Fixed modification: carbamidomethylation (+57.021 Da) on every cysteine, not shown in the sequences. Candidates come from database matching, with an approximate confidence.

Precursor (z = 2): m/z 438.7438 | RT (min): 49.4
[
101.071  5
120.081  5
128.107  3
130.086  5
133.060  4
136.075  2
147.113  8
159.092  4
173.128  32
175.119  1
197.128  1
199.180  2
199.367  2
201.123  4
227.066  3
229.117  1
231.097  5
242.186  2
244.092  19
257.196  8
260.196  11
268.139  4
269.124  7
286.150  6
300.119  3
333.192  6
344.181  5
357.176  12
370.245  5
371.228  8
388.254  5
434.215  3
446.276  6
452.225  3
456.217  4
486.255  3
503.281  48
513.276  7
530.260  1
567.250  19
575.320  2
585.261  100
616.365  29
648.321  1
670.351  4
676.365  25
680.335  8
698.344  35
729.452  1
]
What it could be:
1. SITELWK, high
PTMs: none
Bond coverage: 5 of 6
Precursor neutral mass: 875.473 Da
Fragment annotation:
- y1, 147.113
- y2, 333.192
- y3, 446.276
- y4, 575.320
- y5, 676.365
- b2, 201.123
- y1-NH3, 130.086
- a2, 173.128
- Imm-W, 159.092
Apparently also in the isolation window: ERPSDLIDQLK (3+), giving y2 260.196, b2 286.150, y3 388.254, y4 503.281, b5 585.261, y5 616.365, b6 698.344, y6 729.452

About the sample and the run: Sample organism: Schistosoma mansoni. Proteolytic enzyme: trypsin. Instrument for these spectra: Q Exactive HF.